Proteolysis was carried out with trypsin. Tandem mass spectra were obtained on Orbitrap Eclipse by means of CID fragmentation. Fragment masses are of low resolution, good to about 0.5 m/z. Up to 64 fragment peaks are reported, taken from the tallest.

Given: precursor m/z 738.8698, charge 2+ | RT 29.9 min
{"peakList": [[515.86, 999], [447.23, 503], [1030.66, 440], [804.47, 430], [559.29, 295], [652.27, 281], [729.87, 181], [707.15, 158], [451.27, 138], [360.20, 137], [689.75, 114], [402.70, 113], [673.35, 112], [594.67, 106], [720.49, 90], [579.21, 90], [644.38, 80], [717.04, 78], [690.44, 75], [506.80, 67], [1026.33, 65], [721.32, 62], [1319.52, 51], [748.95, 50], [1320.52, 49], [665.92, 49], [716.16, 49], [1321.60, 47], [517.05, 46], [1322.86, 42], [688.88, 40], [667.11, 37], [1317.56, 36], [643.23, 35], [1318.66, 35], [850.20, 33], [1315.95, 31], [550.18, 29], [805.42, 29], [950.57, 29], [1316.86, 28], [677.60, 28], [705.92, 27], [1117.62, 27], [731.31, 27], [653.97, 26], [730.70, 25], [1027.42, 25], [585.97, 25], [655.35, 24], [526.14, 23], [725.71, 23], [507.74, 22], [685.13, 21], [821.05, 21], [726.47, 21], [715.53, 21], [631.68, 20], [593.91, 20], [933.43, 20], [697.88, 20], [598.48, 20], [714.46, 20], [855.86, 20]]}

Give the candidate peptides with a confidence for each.
[Acetyl]-MDASPEPQQK[TMTpro]
Match confidence: 99%
Other contenders: none

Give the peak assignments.
y6++: 515.86
b4+: 447.23
y6+: 1030.66
y4+: 804.47
y7++: 559.29
y9++: 652.27
precursor-H2O++: 729.87
y3+: 707.15
y1+: 451.27
b3+: 360.20
b6+: 673.35
y8++: 594.67
y2+: 579.21
y3-NH3+: 690.44
b9+: 1026.33
y4+ isotope: 805.42
y7+: 1117.62
b9+ isotope: 1027.42
b6-H2O+: 655.35
b5-H2O+: 526.14
y5+: 933.43

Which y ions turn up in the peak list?
y1, y2, y3, y4, y5, y6, y7, y8 and y9.

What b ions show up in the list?
b3, b4, b6 and b9.

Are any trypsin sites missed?
None were missed.